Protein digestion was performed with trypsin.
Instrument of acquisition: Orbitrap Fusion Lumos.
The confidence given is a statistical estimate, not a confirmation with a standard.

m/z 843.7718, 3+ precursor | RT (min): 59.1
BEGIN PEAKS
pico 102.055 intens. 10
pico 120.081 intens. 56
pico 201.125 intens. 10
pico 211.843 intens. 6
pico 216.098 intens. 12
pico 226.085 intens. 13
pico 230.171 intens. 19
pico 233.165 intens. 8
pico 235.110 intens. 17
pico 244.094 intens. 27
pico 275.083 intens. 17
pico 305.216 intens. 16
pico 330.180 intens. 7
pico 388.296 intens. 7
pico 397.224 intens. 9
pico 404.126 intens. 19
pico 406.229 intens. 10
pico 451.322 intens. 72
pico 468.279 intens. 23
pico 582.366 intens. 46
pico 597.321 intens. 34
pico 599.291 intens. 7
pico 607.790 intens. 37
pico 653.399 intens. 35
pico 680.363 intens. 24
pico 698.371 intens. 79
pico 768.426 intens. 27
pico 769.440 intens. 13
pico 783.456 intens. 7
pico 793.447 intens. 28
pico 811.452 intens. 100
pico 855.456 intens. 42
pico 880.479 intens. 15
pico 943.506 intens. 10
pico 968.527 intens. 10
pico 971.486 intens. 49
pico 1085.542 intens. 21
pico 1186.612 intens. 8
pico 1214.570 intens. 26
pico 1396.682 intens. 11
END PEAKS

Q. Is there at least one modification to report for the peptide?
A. Yes - a TMTpro tag on the N-terminus, carbamidomethylation on C5 and a TMTpro tag on K16.

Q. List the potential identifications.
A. (tmtpro)-YETLC(cam)NELSFLSDAMK(tmtpro) (99%)

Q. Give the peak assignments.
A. immonium E = 102.055; immonium F = 120.081; internal-LS = 201.125; internal-NE-CO = 216.098; internal-NE-H2O = 226.085; internal-SF = 235.110; internal-NE = 244.094; internal-C(cam)N = 275.083; cleaved tag = 305.216; internal-C(cam)NE = 404.126; y1 = 451.322; b1 = 468.279; y2 = 582.366; b2 = 597.321; y3 = 653.399; b3-H2O = 680.363; b3 = 698.371; y4 = 768.426; a4 = 783.456; b4-H2O = 793.447; b4 = 811.452; y5 = 855.456; b5 = 971.486; b6 = 1085.542; b7 = 1214.570; b9-H2O = 1396.682

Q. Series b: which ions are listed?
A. b1, b2, b3, b4, b5, b6 and b7.

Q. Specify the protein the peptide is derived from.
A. AMP deaminase 3 (Ampd3, O08739), residues 742 to 757.

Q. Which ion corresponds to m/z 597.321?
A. The signal at m/z 597.321 corresponds to b2, namely the first 2 residues (YE), charge 1+.

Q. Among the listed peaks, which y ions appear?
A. y1, y2, y3, y4 and y5.